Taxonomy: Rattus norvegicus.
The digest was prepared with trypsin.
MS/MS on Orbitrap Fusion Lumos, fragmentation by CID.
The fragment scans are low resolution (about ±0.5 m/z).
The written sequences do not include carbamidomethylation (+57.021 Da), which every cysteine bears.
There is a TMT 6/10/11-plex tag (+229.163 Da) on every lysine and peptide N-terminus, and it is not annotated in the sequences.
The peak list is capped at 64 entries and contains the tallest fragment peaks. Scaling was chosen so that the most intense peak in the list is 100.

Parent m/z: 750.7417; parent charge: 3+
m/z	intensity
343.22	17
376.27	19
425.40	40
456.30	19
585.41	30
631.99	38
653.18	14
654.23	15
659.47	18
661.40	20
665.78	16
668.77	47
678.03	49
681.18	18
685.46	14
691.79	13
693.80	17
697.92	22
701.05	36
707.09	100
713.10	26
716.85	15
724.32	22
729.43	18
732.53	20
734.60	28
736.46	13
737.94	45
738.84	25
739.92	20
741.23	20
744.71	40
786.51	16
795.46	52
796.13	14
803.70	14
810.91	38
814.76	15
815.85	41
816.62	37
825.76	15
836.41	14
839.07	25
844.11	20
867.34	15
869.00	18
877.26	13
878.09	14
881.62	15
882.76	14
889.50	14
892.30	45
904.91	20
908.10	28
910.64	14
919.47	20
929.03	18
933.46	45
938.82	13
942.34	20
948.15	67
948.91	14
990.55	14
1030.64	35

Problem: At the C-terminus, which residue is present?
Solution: Leucine or isoleucine (L/I).

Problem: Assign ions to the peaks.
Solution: {"661.40": "y6", "889.50": "y8", "734.60": "b2", "425.40": "b3^2", "631.99": "b7^2", "737.94": "b9^2", "795.46": "b10^2", "869.00": "b11^2", "919.47": "b12^2", "948.15": "b13^2", "707.09": "b15^3", "744.71": "precursor-H2O^3"}

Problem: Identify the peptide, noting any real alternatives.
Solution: KFDLGQDVIDFTGHSL - 99%

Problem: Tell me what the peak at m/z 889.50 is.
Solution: That's y8 at m/z 889.50, in other words the last 8 residues (IDFTGHSL), charge 1+.

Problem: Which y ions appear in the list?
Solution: y6 and y8.